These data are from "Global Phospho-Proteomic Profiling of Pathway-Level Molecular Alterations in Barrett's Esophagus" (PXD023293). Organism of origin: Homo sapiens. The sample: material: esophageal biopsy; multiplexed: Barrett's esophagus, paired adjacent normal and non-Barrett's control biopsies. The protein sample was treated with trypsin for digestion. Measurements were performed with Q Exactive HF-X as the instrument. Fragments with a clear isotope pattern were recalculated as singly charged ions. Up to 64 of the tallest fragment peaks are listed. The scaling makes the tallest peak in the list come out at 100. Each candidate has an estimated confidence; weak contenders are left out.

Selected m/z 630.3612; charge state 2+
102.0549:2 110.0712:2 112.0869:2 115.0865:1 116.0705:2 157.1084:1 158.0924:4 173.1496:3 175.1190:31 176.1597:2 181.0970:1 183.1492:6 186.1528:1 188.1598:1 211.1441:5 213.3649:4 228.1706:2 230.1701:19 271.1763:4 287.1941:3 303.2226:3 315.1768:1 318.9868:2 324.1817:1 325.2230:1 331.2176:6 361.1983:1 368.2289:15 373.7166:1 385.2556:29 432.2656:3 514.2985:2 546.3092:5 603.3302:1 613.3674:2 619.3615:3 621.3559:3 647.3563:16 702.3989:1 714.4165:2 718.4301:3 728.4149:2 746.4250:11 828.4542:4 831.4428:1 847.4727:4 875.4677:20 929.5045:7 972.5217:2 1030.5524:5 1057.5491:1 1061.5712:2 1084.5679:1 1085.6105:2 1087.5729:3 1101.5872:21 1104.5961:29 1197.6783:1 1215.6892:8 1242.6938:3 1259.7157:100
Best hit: [TMT6plex]-TTNTVEPLR
Estimated confidence: very strong
Calculated monoisotopic mass: 1258.7084 Da | Error: -0.4 ppm | Cleavages seen: 8 of 8 | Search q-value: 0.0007 | Taxon: Homo sapiens | Neutral mass: 1258.708 Da | Order taken from the database: none
Peaks accounted for:
102.0549 2 imm E
110.0712 2 n/a
112.0869 2 imm R-NH3
115.0865 1 n/a
116.0705 2 n/a
157.1084 1 y1-H2O
158.0924 4 y1-NH3
173.1496 3 n/a
175.1190 31 y1
176.1597 2 n/a
181.0970 1 n/a
183.1492 6 PL-CO internal
186.1528 1 n/a
188.1598 1 n/a
211.1441 5 PL internal
213.3649 4 n/a
228.1706 2 n/a
230.1701 19 intact tag
271.1763 4 y2-NH3
287.1941 3 n/a
303.2226 3 a1
315.1768 1 n/a
318.9868 2 n/a
324.1817 1 n/a
325.2230 1 n/a
331.2176 6 b1
361.1983 1 n/a
368.2289 15 y3-NH3
373.7166 1 n/a
385.2556 29 y3
432.2656 3 b2
514.2985 2 y4
546.3092 5 b3
603.3302 1 n/a
613.3674 2 y5
619.3615 3 a4
621.3559 3 precursor-H2O²⁺
647.3563 16 b4
702.3989 1 n/a
714.4165 2 y6
718.4301 3 a5
728.4149 2 b5-H2O
746.4250 11 b5
828.4542 4 y7
831.4428 1 n/a
847.4727 4 a6
875.4677 20 b6
929.5045 7 y8
972.5217 2 b7
1030.5524 5 n/a
1057.5491 1 n/a
1061.5712 2 n/a
1084.5679 1 n/a
1085.6105 2 b8
1087.5729 3 n/a
1101.5872 21 n/a
1104.5961 29 n/a
1197.6783 1 n/a
1215.6892 8 n/a
1242.6938 3 n/a
1259.7157 100 precursor